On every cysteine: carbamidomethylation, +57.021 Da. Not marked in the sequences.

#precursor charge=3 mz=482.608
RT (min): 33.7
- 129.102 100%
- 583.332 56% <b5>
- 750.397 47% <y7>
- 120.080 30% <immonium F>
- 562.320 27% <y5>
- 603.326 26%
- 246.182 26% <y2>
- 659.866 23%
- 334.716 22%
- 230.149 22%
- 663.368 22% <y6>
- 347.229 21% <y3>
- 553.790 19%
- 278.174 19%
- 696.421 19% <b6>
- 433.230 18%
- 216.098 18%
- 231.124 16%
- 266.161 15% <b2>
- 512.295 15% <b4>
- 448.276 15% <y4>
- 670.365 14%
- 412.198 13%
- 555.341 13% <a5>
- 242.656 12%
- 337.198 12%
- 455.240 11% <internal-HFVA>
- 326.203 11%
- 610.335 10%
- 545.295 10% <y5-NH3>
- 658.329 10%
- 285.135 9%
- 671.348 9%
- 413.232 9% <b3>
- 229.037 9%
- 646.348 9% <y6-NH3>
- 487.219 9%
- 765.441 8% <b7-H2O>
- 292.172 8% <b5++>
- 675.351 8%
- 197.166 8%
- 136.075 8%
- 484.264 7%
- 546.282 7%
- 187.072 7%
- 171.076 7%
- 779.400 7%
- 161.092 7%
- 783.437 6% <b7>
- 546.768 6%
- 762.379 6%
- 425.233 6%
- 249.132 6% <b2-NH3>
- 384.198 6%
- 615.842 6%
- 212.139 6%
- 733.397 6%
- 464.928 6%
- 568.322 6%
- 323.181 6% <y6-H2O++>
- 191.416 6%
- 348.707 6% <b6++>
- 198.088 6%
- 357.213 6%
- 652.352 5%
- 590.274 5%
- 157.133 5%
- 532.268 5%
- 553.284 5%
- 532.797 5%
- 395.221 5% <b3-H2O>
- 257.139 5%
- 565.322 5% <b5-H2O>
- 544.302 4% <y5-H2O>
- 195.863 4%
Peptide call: KHFVALSTNTTKV
Assignment confidence: 99%
Modified residues: none
Theoretical neutral mass: 1444.8038 Da
Bonds covered: 10 of 12
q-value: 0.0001
Taxon: Homo sapiens
Observed mass: 1444.802 Da
Stretches of unproven order: K1-H2, K12-V13

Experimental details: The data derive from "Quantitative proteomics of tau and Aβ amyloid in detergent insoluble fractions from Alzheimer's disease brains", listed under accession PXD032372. The sample analysed here came from Homo sapiens. The sample: material: frontal cortex; clinical group: Alzheimer's disease. The proteins had been digested by Lys-N. These are HCD spectra acquired on Orbitrap Eclipse.